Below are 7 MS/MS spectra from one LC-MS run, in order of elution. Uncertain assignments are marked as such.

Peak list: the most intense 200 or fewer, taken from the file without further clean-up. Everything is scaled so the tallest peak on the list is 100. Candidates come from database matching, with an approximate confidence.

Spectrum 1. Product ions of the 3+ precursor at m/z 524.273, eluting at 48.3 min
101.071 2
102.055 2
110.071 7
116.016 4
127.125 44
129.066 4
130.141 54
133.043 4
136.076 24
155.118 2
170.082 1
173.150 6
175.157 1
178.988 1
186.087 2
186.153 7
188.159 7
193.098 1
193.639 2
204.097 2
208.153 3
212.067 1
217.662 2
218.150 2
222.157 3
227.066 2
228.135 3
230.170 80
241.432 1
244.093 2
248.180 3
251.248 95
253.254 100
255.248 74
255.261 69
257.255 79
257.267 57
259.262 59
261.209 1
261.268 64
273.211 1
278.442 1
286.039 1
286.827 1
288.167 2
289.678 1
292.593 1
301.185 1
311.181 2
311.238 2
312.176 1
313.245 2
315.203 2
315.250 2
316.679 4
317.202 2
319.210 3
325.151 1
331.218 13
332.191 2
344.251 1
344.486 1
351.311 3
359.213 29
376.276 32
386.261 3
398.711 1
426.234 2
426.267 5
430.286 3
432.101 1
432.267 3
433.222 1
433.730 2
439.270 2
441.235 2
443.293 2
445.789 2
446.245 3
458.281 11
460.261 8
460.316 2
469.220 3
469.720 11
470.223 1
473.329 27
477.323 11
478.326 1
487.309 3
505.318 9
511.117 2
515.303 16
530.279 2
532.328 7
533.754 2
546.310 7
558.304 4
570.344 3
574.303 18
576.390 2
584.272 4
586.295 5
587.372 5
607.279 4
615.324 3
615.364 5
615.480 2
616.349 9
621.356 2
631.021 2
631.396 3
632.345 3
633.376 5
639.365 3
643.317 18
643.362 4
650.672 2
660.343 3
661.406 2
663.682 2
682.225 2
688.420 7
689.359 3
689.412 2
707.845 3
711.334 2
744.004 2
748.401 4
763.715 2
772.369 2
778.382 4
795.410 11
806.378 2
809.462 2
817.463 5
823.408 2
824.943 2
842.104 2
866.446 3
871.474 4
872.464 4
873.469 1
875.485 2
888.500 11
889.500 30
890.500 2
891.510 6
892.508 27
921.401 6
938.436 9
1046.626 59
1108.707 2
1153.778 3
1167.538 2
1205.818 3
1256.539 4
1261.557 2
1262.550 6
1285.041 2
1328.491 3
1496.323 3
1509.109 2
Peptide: [+229.1629]-RGC[+57.0215]GYDQEK[+229.1629]
Reliability: strong, 90%
Peak identities: whole tag at 230.170 | reporter ion at 130.141 | reporter ion at 127.125 | y1+ at 376.276 | immonium Y at 136.076 | b4-NH3+ at 643.317 | b6++ at 469.720 | a5+ at 795.410 | b6+ at 938.436 | y3-NH3+ at 616.349 | y2+ at 505.318 | b6-NH3+ at 921.401 | b3-NH3+ at 586.295 | y3+ at 633.376 | y3-H2O+ at 615.364 | b2-NH3+ at 426.267 | immonium C(cam) at 133.043 | y8-H2O++ at 584.272 | y4+ at 748.401 | b4+ at 660.343 | y2-H2O+ at 487.309 | a4+ at 632.345 | y8-H2O+ at 1167.538 | b1++ at 193.639 | b2+ at 443.293 | b5+ at 823.408 | immonium E at 102.055 | b5-NH3+ at 806.378 | immonium Q at 101.071 | b7++ at 533.754 | b6++ isotope at 470.223

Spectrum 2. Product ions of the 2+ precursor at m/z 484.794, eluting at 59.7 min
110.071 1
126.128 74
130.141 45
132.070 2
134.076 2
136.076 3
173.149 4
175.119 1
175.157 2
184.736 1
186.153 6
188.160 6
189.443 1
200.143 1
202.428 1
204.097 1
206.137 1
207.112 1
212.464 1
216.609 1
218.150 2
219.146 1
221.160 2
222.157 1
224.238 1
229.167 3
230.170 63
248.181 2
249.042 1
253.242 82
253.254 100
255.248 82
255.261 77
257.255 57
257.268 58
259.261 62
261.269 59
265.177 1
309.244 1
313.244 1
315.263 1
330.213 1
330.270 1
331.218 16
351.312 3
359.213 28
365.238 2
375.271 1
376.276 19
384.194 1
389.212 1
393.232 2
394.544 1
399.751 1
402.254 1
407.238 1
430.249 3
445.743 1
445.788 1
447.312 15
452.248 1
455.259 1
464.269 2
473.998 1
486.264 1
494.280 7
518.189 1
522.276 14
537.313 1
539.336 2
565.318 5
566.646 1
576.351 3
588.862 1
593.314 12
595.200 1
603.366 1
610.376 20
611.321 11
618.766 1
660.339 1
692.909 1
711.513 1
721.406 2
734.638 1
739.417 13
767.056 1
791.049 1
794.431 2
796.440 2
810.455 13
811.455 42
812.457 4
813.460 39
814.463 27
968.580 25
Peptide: unassigned

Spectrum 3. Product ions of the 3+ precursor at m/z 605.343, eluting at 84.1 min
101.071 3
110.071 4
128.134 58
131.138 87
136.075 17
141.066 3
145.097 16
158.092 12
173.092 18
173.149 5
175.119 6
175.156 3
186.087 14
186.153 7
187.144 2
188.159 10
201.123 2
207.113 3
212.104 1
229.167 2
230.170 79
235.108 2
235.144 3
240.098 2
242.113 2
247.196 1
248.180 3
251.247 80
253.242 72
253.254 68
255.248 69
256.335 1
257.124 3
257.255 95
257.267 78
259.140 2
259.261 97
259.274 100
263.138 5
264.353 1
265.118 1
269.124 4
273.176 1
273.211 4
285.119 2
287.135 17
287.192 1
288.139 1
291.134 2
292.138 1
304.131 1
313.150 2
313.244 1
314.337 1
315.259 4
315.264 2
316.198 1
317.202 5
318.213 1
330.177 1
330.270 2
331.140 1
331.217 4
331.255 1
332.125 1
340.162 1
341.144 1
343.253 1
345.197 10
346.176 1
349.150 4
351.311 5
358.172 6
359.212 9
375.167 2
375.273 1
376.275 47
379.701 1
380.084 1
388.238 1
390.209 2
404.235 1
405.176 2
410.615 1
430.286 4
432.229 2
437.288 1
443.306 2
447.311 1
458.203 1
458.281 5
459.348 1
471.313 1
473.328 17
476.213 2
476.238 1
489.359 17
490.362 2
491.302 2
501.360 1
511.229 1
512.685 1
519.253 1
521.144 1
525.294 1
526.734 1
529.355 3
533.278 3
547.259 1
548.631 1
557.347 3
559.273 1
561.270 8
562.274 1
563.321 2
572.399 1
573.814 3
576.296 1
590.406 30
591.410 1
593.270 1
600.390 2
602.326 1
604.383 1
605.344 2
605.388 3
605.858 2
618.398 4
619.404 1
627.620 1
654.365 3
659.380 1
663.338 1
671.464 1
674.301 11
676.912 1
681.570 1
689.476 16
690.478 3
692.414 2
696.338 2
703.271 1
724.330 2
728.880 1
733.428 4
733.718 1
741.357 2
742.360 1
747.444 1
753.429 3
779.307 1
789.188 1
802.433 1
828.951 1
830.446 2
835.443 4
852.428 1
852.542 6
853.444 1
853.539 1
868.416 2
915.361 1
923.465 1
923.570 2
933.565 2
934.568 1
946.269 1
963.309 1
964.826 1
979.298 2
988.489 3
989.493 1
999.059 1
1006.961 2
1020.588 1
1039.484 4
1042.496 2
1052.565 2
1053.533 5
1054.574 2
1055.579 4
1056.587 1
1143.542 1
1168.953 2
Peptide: [+229.1629]-DSEYK[+229.1629]DEIK[+229.1629]
Reliability: strong, 90%
Peak identities: reporter ion at 131.138 | whole tag at 230.170 | reporter ion at 128.134 | y1+ at 376.275 | immonium Y at 136.075 | y2+ at 489.359 | b1+ at 345.197 | b3+ at 561.270 | a1+ at 317.202 | y3+ at 618.398 | y4+ at 733.428 | a3+ at 533.278 | a4+ at 696.338 | b2+ at 432.229 | y3-H2O+ at 600.390 | b4+ at 724.330 | precursor+++ at 605.344 | y2+ isotope at 490.362 | a2+ at 404.235 | b7++ at 663.338 | y3+ isotope at 619.404 | b3+ isotope at 562.274

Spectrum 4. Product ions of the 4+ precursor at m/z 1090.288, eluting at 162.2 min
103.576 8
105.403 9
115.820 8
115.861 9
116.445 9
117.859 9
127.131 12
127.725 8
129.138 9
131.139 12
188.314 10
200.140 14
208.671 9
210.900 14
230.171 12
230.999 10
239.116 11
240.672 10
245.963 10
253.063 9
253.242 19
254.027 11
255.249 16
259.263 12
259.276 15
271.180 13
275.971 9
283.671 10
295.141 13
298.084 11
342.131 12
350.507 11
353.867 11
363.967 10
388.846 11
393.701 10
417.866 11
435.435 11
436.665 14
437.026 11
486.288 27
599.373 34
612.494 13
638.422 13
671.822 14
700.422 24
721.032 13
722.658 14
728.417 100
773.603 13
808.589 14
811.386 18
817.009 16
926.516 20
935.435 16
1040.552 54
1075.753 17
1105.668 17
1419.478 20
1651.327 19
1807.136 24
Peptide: [+229.1629]-QQIEPTNINVNPESWDTDTHTLFSSELDSPDK[+229.1629]QN
Reliability: weak, 60%
Peak identities: b4+ at 728.417 | b7+ at 1040.552 | b3+ at 599.373 | b2+ at 486.288 | a4+ at 700.422 | b6+ at 926.516 | reporter ion at 127.131 | whole tag at 230.171 | reporter ion at 131.139 | reporter ion at 129.138

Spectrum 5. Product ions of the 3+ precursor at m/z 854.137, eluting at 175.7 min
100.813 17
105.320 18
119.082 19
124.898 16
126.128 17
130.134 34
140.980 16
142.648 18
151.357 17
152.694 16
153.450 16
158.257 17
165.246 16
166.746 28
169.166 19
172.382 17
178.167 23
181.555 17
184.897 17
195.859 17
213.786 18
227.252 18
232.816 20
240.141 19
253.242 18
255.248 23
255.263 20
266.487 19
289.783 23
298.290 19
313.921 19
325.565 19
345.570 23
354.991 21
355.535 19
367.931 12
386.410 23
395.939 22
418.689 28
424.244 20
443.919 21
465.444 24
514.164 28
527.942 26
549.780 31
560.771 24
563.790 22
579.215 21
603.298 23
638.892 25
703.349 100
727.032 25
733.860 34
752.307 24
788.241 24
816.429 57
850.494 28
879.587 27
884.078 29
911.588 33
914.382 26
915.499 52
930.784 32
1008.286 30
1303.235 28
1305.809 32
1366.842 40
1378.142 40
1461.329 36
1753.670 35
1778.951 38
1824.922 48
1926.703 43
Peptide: no confident match

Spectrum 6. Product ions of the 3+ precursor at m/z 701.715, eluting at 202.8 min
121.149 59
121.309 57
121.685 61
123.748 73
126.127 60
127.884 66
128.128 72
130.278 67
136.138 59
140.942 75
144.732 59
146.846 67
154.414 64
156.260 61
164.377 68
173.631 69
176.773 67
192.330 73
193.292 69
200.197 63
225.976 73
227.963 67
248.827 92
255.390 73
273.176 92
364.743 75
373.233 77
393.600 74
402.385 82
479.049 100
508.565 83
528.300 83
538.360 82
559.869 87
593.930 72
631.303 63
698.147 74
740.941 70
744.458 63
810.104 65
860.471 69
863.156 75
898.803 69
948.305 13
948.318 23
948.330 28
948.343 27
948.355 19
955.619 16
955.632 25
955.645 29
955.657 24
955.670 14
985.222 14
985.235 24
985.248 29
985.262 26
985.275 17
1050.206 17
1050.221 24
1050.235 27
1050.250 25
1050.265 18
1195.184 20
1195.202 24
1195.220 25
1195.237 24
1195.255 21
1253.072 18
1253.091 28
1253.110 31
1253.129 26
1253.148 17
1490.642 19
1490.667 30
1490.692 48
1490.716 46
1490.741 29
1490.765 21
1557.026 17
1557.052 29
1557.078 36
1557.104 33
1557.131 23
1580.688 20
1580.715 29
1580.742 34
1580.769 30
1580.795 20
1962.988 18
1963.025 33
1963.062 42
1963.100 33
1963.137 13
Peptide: [+229.1629]-TTLLWC[+57.0215]AAPDAVMRLR
Reliability: very weak, 35%
Peak identities: y6++ at 373.233 | reporter ion at 128.128 | y7+ at 860.471 | reporter ion at 126.127

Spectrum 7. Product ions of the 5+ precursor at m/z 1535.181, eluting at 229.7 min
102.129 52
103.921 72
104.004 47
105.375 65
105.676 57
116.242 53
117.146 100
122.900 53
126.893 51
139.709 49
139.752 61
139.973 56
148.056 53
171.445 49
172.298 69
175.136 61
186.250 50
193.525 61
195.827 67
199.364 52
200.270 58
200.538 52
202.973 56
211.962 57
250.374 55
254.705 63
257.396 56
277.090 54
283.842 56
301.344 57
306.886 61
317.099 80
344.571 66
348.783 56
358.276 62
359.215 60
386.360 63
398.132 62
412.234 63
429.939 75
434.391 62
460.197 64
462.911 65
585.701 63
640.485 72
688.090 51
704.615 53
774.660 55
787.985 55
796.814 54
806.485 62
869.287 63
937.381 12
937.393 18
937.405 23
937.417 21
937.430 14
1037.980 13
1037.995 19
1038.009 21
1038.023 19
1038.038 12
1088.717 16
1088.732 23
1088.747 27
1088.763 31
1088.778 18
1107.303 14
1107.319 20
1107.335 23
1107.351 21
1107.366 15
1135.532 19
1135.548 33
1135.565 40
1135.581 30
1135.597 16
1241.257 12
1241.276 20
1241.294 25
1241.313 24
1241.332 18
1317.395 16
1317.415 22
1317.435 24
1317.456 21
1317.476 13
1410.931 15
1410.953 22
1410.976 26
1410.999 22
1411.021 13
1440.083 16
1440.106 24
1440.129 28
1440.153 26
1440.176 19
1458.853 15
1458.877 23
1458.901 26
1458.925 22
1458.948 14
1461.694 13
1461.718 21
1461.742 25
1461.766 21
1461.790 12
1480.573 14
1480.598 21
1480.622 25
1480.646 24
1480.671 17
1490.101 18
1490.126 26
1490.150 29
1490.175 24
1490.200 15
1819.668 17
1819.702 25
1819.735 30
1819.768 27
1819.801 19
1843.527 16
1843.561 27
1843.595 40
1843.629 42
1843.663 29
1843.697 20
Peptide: unknown

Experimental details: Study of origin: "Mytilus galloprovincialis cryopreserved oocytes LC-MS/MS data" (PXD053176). Sampled organism(s): Mytilus galloprovincialis. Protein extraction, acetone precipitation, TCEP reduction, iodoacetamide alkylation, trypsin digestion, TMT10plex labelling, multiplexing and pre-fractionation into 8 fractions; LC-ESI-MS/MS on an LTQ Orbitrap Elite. Conditions of this sample: material: oocytes; multiplexed conditions: seawater control, DMSO 1.5 M, ethylene glycol 1.5 M, each cryoprotectant with flash freezing or monitored slow freezing; fraction: 3. Proteins were cut into peptides with trypsin. Instrument for these spectra: LTQ Orbitrap Elite.